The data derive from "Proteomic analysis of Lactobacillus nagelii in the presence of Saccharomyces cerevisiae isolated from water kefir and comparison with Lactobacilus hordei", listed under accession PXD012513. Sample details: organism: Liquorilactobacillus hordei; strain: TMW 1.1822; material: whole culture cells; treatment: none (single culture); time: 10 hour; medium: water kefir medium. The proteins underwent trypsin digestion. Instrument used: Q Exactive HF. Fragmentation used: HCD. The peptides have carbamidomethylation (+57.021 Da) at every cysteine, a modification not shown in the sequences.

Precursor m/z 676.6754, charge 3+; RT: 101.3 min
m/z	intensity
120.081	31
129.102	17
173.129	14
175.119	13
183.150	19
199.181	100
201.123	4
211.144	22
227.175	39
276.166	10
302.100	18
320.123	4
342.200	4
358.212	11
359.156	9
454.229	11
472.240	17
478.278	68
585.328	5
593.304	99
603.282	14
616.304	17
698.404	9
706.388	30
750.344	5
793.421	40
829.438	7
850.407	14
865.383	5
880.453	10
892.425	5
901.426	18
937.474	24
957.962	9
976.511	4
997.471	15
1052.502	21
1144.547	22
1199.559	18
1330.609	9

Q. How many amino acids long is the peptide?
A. It contains 18 residues.

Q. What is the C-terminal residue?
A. Arginine, i.e. R.

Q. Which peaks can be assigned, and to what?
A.
- y1 +R, 175.119
- y4 +GFV, 478.278
- y5 +D, 593.304
- y6 +I, 706.388
- y7 +S, 793.421
- y8 +S, 880.453
- y9 +G, 937.474
- y10 +D, 1052.502
- y11 +F, 1199.559
- y12 +M, 1330.609
- y16(2+), 901.426
- y17(2+) +L, 957.962
- b2 +LL, 227.175
- b3 +D, 342.200
- b5 +DK, 585.328
- b6 +L, 698.404
- b8 +MF, 976.511
- y16-H2O(2+), 892.425
- a2, 199.181
- int. SI-CO, 173.129
- int. SI, 201.123
- int. FDG, 320.123
- int. DDK, 359.156
- int. LDDK, 472.240
- F immonium, 120.081

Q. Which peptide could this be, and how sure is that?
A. LLDDKLMFDGSSIDGFVR, probability 99%

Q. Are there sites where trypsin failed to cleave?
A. Missed after K5; count 1.